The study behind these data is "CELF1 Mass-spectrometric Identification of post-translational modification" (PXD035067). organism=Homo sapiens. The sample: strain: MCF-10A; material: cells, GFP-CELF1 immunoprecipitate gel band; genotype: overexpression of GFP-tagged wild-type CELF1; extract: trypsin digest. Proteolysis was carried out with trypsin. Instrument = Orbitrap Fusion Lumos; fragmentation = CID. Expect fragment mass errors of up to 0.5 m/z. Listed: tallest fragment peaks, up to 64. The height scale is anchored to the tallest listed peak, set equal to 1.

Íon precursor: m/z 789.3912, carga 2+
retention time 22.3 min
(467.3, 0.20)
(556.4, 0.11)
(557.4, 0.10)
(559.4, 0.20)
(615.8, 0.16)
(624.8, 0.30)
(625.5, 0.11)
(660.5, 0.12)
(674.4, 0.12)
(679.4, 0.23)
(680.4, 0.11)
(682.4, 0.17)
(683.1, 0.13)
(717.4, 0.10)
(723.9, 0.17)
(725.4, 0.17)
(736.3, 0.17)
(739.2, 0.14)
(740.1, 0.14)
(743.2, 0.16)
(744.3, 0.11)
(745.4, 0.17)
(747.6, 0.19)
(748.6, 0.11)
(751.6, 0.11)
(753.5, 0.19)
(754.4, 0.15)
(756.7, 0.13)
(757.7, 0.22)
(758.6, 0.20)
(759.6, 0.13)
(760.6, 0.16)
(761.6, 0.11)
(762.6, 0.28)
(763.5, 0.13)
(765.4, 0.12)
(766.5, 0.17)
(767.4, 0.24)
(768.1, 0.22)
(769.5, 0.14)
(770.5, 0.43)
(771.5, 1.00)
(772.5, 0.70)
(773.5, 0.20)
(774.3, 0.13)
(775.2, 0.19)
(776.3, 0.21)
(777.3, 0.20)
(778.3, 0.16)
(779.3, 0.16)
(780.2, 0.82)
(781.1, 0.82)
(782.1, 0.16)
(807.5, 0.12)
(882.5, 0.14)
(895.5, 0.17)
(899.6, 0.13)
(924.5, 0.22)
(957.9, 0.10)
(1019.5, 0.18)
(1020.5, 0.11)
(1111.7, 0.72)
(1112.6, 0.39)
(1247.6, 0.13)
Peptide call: TLDHPDQPDLDAIK (prob. 0.99)
Chemical formula: C68H108N18O25 | Precursor error: -3.5 ppm | Bond coverage: 7 of 13 | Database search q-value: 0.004 | Organism: Homo sapiens | Peptide ends: one end was not made by the enzyme | Stretches of unproven order: T1-L2, D3-H4, P5-D6, L10-D11, A12-K14
Explained peaks:
467.3  b4
556.4  y10++
559.4  y5
674.4  y6
679.4  b6
680.4  b6 M+1
682.4  y12++
771.5  y7
780.2  precursor-H2O++
807.5  b7
882.5  y8-NH3
899.6  y8
1019.5  b9
1020.5  b9 M+1
1111.7  y10
1112.6  y10 M+1
1247.6  b11